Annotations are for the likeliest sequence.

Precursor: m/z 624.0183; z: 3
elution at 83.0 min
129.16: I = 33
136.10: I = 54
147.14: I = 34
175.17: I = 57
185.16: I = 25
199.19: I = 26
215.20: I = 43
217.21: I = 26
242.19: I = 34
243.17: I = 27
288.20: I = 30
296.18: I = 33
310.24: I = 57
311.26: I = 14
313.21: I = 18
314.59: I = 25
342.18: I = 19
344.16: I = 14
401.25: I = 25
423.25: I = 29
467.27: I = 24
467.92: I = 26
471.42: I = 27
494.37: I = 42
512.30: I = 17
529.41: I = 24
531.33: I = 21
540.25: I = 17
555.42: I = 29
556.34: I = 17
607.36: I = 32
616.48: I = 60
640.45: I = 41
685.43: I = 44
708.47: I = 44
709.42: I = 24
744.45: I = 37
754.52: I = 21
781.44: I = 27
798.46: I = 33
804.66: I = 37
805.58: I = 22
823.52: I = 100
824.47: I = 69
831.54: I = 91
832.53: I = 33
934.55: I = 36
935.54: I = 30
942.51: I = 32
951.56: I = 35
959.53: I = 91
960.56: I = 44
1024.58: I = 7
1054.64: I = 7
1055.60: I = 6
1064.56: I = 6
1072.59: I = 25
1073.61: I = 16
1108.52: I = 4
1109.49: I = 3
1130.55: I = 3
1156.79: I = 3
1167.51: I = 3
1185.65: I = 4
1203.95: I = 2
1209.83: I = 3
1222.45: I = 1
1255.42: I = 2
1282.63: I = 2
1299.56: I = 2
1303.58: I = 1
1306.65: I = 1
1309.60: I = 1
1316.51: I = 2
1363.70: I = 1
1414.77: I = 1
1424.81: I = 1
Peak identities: y1 = 175.17 | a2 = 215.20 | y2 = 288.20 | b3 = 344.16 | y3 = 401.25 | y8-18^2 = 471.42 | y4 = 529.41 | y5 = 616.48 | b6 = 685.43 | y6 = 744.45 | b7-17 = 781.44 | b7 = 798.46 | y7 = 831.54 | y7 M+1 = 832.53 | y8 = 959.53 | y8 M+1 = 960.56 | y9-18 = 1054.64 | y9 = 1072.59 | y9 M+1 = 1073.61 | b10-18 = 1108.52 | b10-18 M+1 = 1109.49 | y10 = 1185.65
Peptide matches: {"LETLNNLLQSQSQLLR": 0.99}
Modifications: none; Elemental formula: C80H140N24O27; Calculated mass: 1869.0320 Da; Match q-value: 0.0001; Source protein: Enkurin domain-containing protein 1 (Enkd1, Q7TSV9); Position in protein: 285-300; Organism: Mus musculus; Order taken from the database: L1-T3, L4-N6

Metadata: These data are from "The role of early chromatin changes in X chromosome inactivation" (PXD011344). Material from Mus musculus was analysed. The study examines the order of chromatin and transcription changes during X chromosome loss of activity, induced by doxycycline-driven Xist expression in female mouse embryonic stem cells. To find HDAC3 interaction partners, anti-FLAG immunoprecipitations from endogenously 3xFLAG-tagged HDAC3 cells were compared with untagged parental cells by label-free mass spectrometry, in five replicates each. Experimental condition: strain: TX1072 female embryonic stem cell line or derived clone; material: embryonic stem cell nuclear extract; extract: anti-FLAG immunoprecipitation, on-bead digest. Proteolytic enzyme: trypsin. These are HCD spectra acquired on Orbitrap Fusion. MS2 resolution: low (0.5 m/z tolerance).